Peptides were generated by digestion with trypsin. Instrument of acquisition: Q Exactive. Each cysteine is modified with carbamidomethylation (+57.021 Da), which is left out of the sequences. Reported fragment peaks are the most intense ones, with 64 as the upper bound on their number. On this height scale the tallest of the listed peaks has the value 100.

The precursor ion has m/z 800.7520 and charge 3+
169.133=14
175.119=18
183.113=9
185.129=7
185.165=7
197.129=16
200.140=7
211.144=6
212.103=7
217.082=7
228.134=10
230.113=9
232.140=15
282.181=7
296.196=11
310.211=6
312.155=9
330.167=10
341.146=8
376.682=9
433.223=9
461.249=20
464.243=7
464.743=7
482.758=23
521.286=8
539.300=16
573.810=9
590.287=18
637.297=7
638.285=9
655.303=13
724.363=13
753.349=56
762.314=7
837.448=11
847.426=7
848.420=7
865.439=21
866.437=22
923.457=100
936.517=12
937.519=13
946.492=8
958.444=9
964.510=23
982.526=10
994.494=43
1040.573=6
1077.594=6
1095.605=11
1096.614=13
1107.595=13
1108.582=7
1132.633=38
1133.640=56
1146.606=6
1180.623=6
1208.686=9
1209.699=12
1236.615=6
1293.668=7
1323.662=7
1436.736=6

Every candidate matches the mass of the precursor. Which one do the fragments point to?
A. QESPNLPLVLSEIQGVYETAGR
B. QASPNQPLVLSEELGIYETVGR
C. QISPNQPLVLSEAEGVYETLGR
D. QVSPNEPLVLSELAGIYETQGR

Choice D (QVSPNEPLVLSELAGIYETQGR).

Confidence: very high, 99%
Peak annotations: 175.119 -> y1; 185.129 -> internal-LA; 200.140 -> a2; 211.144 -> internal-PL; 212.103 -> internal-PN; 217.082 -> internal-SE; 228.134 -> b2; 230.113 -> internal-TQ; 232.140 -> y2; 310.211 -> internal-PLV; 312.155 -> internal-LSE-H2O; 330.167 -> internal-LSE; 341.146 -> internal-PNE; 461.249 -> y4; 590.287 -> y5; 637.297 -> b6-H2O; 638.285 -> b6-NH3; 655.303 -> b6; 753.349 -> y6; 837.448 -> a8; 847.426 -> b8-H2O; 848.420 -> b8-NH3; 865.439 -> b8; 866.437 -> y7; 923.457 -> y8; 936.517 -> a9; 937.519 -> a9 M+1; 946.492 -> b9-H2O; 964.510 -> b9; 994.494 -> y9; 1077.594 -> b10; 1146.606 -> b11-H2O; 1236.615 -> y11; 1293.668 -> b12; 1323.662 -> y12; 1436.736 -> y13